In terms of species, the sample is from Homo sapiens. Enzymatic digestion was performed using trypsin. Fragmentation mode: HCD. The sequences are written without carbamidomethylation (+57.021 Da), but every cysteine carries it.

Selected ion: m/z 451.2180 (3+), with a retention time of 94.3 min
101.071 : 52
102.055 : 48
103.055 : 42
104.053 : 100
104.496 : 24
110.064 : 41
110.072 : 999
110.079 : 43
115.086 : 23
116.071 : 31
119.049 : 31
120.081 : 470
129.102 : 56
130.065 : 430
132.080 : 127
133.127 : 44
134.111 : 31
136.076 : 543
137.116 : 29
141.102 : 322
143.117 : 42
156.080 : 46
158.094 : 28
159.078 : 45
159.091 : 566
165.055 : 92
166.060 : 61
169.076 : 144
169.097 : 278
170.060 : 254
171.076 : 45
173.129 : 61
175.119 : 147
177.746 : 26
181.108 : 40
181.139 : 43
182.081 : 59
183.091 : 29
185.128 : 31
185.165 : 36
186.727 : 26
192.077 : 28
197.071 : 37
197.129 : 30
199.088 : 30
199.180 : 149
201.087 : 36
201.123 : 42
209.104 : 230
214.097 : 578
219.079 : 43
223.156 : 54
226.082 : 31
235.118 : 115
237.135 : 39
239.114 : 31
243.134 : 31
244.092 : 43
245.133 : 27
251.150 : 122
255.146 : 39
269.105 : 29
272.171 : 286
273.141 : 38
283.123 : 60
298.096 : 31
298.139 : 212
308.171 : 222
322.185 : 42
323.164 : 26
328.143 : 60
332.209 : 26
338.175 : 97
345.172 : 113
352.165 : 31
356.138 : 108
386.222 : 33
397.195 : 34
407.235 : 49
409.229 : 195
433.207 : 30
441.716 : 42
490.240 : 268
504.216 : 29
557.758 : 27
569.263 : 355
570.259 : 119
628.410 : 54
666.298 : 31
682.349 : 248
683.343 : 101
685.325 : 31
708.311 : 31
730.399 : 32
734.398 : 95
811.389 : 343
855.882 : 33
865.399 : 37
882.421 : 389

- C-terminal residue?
  That is arginine (R).

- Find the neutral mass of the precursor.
  Taking the proton mass 1.00728 off the m/z and then multiplying by 3 gives 1350.632 Da.

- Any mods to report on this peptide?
  No, none to report.

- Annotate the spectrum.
  102.055 imm E
110.072 imm H
158.094 y1-NH3
159.091 imm W
175.119 y1
255.146 y2-NH3
272.171 y2
298.139 int. PAE
345.172 a2
397.195 y6-H2O(2+)
409.229 y3
433.207 y7-NH3(2+)
441.716 y7(2+)
490.240 y8(2+)
569.263 y4
682.349 y5
708.311 int. PAEICH
811.389 y6
865.399 y7-NH3
882.421 y7

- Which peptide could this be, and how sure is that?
  WWPAEICHPR
Confidence: 99%

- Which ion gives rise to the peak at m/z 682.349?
  m/z 682.349 = y5; the last 5 residues (ICHPR), charge 1+.

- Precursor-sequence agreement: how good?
  The error is +2.2 ppm relative to the theoretical m/z of 451.2170.

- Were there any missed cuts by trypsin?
  None.